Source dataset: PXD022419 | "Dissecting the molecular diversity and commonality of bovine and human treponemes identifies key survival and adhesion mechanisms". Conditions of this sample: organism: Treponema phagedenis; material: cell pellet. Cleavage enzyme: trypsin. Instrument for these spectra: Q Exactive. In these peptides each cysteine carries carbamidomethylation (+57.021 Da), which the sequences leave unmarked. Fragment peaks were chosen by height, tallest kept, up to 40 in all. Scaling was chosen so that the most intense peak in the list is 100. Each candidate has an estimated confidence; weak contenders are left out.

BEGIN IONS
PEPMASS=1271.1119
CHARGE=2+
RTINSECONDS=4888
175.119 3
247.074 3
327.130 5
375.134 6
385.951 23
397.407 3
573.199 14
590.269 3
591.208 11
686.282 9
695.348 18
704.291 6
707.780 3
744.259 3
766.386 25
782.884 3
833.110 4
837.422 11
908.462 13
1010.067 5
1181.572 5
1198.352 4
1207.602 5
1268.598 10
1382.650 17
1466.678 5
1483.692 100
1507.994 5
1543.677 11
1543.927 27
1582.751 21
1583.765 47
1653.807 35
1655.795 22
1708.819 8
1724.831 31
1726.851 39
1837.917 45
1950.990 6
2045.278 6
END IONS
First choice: DMQDTIIAAVTNSCIAAAGTSFQR (confidence 99%)
Mods: only the fixed ones
Calculated monoisotopic mass: 2540.1999 Da
Error: +3.7 ppm
Cleavages seen: 16 of 23
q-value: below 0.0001
From protein: Beta-galactosidase (lacZ, A0A0B7GXG2)
Residues: 207-230
Observed mass: 2540.209 Da
Order not fixed by the main ion series: D1-M2, D4-T5, C14-I15, G19-Q23
Fragment assignments: y(1) (175.119), y(6) (695.348), y(7) (766.386), y(8) (837.422), y(9) (908.462), y(11) (1181.572), y(12) (1268.598), y(13) (1382.650), y(14) (1483.692), y(15) (1582.751), y(16) (1653.807), y(17) (1724.831), y(18) (1837.917), y(19) (1950.990), b(2) (247.074), b(3) (375.134), b(5) (591.208), b(6) (704.291), y(14)-NH3 (1466.678), y(15)-H2O^2 (782.884), b(5)-H2O (573.199), b(6)-H2O (686.282)